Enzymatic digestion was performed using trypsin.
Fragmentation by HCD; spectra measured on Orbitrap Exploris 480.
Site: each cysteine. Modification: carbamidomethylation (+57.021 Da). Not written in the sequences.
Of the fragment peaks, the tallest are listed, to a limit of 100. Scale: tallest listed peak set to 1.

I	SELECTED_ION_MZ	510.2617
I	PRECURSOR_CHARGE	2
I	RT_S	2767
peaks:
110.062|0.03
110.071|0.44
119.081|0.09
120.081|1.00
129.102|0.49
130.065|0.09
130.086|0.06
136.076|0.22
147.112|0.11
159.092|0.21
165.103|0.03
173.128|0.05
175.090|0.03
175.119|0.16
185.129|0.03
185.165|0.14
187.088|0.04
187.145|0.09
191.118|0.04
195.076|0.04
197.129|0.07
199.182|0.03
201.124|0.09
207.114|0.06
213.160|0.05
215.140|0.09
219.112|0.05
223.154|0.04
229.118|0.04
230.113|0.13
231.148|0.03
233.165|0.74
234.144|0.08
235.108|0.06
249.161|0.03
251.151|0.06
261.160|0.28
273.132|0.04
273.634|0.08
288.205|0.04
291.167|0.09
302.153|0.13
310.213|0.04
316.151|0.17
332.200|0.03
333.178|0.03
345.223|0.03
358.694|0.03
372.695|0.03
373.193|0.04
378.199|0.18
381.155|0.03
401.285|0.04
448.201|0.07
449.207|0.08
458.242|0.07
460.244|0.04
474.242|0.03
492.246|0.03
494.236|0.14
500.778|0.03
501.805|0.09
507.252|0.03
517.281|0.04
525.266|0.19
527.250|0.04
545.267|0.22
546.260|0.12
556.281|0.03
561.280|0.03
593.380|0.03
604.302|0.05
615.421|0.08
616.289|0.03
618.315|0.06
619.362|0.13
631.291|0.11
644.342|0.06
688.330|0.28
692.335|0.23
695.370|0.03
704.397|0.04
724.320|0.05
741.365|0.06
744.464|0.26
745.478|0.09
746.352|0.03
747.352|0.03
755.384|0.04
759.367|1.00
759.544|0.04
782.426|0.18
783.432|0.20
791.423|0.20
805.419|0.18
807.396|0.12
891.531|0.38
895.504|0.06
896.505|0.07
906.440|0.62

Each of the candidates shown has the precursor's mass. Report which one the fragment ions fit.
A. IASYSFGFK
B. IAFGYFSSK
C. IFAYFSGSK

Option C.

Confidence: 90%
Ion assignments: 759.367 y7, 120.081 imm. F, 233.165 a2, 906.440 y8, 129.102 y1-H2O, 688.330 y6, 261.160 b2, 136.076 imm. Y, 525.266 y5, 378.199 y4, 147.112 y1, 291.167 y3, 234.144 y2, 130.086 y1-NH3, 235.108 int. AY, 741.365 y7-H2O, 207.114 int. AY-CO, 219.112 int. FA, 191.118 int. FA-CO, 332.200 b3, 507.252 y5-H2O